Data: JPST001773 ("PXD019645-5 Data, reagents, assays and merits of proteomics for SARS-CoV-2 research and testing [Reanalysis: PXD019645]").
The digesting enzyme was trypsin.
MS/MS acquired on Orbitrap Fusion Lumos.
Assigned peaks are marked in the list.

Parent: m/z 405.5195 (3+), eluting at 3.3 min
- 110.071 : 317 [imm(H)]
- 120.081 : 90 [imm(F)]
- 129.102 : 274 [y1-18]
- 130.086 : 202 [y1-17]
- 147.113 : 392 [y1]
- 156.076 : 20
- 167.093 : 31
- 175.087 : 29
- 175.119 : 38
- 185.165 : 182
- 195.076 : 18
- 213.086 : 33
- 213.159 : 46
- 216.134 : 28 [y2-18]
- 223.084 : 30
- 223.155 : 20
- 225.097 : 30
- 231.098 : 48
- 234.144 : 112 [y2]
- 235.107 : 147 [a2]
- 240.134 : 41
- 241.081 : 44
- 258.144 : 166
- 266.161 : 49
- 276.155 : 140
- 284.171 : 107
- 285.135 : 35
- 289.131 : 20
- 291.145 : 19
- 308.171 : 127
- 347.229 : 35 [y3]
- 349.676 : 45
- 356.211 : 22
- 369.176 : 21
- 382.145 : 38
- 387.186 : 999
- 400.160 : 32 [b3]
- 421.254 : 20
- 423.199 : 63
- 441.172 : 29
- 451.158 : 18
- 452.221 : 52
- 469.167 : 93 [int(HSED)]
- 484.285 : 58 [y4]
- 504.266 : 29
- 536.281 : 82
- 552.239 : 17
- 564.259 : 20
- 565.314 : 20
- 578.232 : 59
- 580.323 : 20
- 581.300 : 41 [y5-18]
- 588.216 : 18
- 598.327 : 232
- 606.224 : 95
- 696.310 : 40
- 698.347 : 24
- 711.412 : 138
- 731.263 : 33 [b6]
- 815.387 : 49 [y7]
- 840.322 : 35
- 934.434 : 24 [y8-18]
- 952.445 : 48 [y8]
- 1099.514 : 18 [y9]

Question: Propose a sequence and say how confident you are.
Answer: DFHSEDHISK (confidence 0.99)

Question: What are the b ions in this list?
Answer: b3 and b6.

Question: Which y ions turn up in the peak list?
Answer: y1, y2, y3, y4, y7, y8 and y9.

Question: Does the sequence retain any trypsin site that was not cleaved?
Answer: No, none.

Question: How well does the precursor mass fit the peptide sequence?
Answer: Calculation gives m/z 405.5194, hence an error of +0.3 ppm.